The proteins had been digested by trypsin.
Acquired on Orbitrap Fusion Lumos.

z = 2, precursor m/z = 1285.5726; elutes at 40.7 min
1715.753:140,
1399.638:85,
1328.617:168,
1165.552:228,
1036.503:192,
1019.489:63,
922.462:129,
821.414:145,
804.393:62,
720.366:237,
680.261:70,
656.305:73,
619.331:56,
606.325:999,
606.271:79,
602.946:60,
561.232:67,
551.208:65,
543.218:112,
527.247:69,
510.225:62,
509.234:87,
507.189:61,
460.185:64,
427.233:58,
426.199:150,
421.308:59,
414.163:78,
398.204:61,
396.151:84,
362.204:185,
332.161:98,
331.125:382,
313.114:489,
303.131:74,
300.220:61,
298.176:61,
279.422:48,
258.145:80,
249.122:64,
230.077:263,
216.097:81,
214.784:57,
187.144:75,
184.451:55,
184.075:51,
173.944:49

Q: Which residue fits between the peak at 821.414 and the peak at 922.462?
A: Difference 101.048, in line with threonine (T) (residue mass 101.048).

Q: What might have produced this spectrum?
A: DNTITFYSNDAYENTTNPFSQK 99%

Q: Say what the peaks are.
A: 362.20: y3; 606.33: y5; 720.37: y6; 821.41: y7; 922.46: y8; 1036.50: y9; 1165.55: y10; 1328.62: y11; 1399.64: y12; 1715.75: y15; 230.08: b2; 331.13: b3; 258.15: y2-NH3; 804.39: y7-NH3; 1019.49: y9-NH3; 313.11: b3-H2O; 426.20: b4-H2O; 527.25: b5-H2O; 303.13: a3; 216.10: int NT; 249.12: int TF; 332.16: int PFS

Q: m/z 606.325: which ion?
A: m/z 606.325 is assigned as y5, that is, the last 5 residues (PFSQK), charge 1+.

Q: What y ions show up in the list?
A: y3, y5, y6, y7, y8, y9, y10, y11, y12 and y15.

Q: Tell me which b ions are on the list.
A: b2 and b3.